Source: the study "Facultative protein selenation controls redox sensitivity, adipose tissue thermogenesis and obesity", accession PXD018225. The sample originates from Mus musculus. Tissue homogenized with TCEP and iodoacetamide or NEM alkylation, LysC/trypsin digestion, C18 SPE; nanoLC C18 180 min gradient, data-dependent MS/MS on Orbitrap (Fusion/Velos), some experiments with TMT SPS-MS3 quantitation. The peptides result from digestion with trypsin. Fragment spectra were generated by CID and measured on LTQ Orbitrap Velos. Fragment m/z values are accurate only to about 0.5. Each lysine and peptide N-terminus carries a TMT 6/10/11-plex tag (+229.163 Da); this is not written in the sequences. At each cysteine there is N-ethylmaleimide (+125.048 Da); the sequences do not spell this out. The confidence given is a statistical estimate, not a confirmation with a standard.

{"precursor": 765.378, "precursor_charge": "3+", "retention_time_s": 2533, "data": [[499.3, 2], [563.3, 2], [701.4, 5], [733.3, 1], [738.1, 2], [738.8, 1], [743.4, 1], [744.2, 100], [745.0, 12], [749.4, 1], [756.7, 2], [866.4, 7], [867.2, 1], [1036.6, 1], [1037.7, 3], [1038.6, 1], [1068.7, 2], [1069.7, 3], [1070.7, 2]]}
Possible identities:
#1 AM[Oxidation]DSDWFAQNYMGRK: possible
Neutral mass: 2293.112 Da
What each peak is: no ion series assigned